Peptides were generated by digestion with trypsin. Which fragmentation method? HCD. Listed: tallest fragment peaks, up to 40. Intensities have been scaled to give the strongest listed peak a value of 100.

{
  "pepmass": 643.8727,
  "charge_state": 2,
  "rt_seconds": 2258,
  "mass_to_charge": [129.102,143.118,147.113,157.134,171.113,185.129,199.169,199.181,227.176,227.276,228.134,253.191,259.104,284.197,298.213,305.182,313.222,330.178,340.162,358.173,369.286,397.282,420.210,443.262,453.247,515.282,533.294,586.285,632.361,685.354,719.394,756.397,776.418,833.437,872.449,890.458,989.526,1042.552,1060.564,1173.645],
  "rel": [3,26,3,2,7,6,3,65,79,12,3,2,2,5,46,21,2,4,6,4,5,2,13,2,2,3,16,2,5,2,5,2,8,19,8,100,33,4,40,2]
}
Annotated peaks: {"y1": 147.113, "y3": 305.182, "y4": 420.210, "y5": 533.294, "y6": 632.361, "y7": 719.394, "y8": 776.418, "y9": 833.437, "y10": 890.458, "y11": 989.526, "y12": 1060.564, "y13": 1173.645, "b2": 227.176, "b3": 298.213, "b4": 397.282, "y1-H2O": 129.102, "y5-H2O": 515.282, "y10-H2O": 872.449, "y12-H2O": 1042.552, "a2": 199.181, "a4": 369.286, "int(AV-CO)": 143.118, "int(LA-CO)": 157.134, "int(AV)": 171.113, "int(LA)": 185.129, "int(AVG)": 228.134, "int(GGGS)": 259.104, "int(LAV)": 284.197}
ID: LLAVGGGSVLDGTK
Confidence: near certain, 99%
Calculated monoisotopic mass: 1285.7242 Da
Error: +5.2 ppm
Bond coverage: 12 of 13
Termini: one end was not made by the enzyme